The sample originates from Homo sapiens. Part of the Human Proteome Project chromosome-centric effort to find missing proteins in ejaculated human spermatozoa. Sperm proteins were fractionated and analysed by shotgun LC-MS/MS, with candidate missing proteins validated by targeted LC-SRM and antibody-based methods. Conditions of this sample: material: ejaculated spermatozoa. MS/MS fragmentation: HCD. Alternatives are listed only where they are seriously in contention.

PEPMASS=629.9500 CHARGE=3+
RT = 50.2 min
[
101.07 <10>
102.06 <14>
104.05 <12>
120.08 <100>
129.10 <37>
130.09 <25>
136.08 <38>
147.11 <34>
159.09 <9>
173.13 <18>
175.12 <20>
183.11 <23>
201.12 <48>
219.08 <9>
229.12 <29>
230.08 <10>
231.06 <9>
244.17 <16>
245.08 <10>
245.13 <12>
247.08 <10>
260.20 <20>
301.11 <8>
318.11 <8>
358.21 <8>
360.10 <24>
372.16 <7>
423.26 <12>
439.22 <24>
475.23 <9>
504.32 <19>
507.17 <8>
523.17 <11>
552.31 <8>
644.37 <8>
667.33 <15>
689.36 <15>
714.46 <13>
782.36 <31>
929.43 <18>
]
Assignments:
mz,ion
102.06,a1
104.05,imm M
120.08,imm F
129.10,y1-H2O
130.09,y1-NH3
136.08,imm Y
147.11,y1
201.12,a2
219.08,DM-CO internal
229.12,b2
230.08,DN internal
231.06,DD internal
245.08,DE internal
247.08,DM internal
260.20,y2
301.11,ADN internal
318.11,DMA internal
360.10,DDE internal
423.26,y3
439.22,b4-H2O
507.17,FDDE internal
523.17,DDEY internal
552.31,y4
667.33,y5
782.36,y6
929.43,y7
Top candidate: EVLDMADNAFDDEYLK (firm)
PTMs: none | Molecular formula: C82H122N18O31S | Theoretical neutral mass: 1886.8244 Da | Explained intensity: 76% | Observed mass: 1886.828 Da | Stretches of unproven order: E1-V2, L3-A9